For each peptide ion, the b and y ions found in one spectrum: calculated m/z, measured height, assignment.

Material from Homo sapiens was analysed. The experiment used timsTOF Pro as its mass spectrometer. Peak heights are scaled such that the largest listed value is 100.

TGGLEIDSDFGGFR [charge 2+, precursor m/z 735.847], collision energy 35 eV
* 329.182; 84.8 b4
* 379.209; 60.9 y3
* 436.230; 50.0 y4
* 458.225; 47.1 b5
* 571.309; 89.1 b6
* 583.299; 100.0 y5
* 686.336; 55.1 b7
* 698.326; 44.9 y6
* 785.358; 63.0 y7
* 900.385; 63.8 y8
* 1013.469; 48.6 y9
* 1142.511; 56.5 y10
* 1255.595; 41.3 y11
* 1312.617; 29.0 y12

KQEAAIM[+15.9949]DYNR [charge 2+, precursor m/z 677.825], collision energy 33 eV
* 452.225; 49.1 y3
* 528.278; 54.5 b5
* 641.362; 61.7 b6
* 714.288; 50.3 y5
* 827.372; 100.0 y6
* 898.409; 61.1 y7
* 969.446; 12.6 y8
* 1098.488; 67.7 y9
* 1226.547; 55.7 y10

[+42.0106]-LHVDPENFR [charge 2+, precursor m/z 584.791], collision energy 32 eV
* 293.161; 50.7 b2
* 436.230; 25.9 y3
* 507.256; 39.5 b4
* 565.273; 39.5 y4
* 662.326; 100.0 y5
* 777.353; 57.1 y6
* 876.421; 30.2 y7

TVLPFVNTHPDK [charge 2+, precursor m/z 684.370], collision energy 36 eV
* 359.193; 59.9 y3
* 496.251; 40.1 y4
* 558.329; 62.4 b5
* 597.299; 37.0 y5
* 711.342; 58.0 y6
* 810.410; 24.1 y7
* 872.488; 27.8 b8
* 957.479; 100.0 y8
* 1054.532; 84.6 y9
* 1167.616; 25.9 y10

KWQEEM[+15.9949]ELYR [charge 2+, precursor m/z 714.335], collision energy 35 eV
* 443.240; 91.1 b3
* 701.325; 21.8 b5
* 727.344; 56.4 y5
* 985.430; 100.0 y7
* 1113.488; 36.6 y8